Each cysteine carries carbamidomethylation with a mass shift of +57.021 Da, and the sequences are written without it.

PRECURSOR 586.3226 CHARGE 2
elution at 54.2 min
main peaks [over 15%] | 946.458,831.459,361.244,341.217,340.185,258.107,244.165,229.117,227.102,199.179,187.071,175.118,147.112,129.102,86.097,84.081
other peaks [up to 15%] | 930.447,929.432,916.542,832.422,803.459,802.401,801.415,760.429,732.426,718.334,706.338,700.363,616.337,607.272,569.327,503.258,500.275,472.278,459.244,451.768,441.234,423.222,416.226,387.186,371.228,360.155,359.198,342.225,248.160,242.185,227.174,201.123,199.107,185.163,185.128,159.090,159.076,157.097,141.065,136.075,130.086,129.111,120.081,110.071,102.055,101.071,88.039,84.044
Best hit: LKETPFDPPK, probability 0.99
PTMs: none | Formula: C55H86N12O16 | Calculated mass: 1170.6285 Da | Protein match: Poly(A)-specific ribonuclease PARN (Parn, Q8VDG3) | Position in protein: 343-352 | Neutral mass: 1170.631 Da | Order not fixed by the main ion series: L1-K2, F6-D7
Ions assigned: 84.044: imm. E-H2O | 84.081: imm. K-NH3 | 86.097: imm. L/I | 88.039: imm. D | 102.055: imm. E | 120.081: imm. F | 129.102: y1-H2O | 130.086: y1-NH3 | 147.112: y1 | 242.185: b2 | 244.165: y2 | 341.217: y3 | 360.155: int. PFD | 371.228: b3 | 472.278: b4 | 569.327: b5 | 700.363: y6 | 801.415: y7 | 930.447: y8

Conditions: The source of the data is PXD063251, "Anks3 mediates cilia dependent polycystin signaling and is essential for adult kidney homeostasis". This sample is of Mus musculus origin. Proteins were digested with trypsin. MS/MS acquired on Q Exactive Plus.